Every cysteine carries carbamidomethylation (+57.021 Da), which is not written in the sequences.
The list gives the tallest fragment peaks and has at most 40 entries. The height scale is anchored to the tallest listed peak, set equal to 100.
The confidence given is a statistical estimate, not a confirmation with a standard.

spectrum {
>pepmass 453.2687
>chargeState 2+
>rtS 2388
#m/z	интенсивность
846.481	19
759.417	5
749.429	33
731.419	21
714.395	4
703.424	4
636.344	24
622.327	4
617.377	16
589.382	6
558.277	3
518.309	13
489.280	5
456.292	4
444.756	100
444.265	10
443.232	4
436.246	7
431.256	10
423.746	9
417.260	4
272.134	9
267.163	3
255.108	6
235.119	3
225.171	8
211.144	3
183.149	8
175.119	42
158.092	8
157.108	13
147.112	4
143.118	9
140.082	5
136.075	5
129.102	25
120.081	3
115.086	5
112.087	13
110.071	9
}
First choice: RIFTVNR
P(correct): 99%
Mods: none
Molecular formula: C40H68N14O10
Error: -1.6 ppm
Intensity explained: 67%
Bonds covered: 6 of 6
Observed mass: 904.523 Da
Residues whose order the peaks leave open: none
Ion assignments:
* 175.12 = y1
* 489.28 = y4
* 636.34 = y5
* 749.43 = y6
* 417.26 = b3
* 518.31 = b4
* 617.38 = b5
* 731.42 = b6
* 157.11 = y1-18
* 158.09 = y1-17
* 272.13 = y2-17
* 714.40 = b6-17
* 589.38 = a5
* 703.42 = a6
* 444.27 = parent-18^2+
* 444.76 = parent-17^2+
* 112.09 = immonium R-17
* 120.08 = immonium F

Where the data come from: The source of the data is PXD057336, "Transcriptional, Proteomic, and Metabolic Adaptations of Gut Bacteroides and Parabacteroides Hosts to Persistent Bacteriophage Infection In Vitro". Digestion was done with trypsin. Setup: Orbitrap Exploris 480, HCD.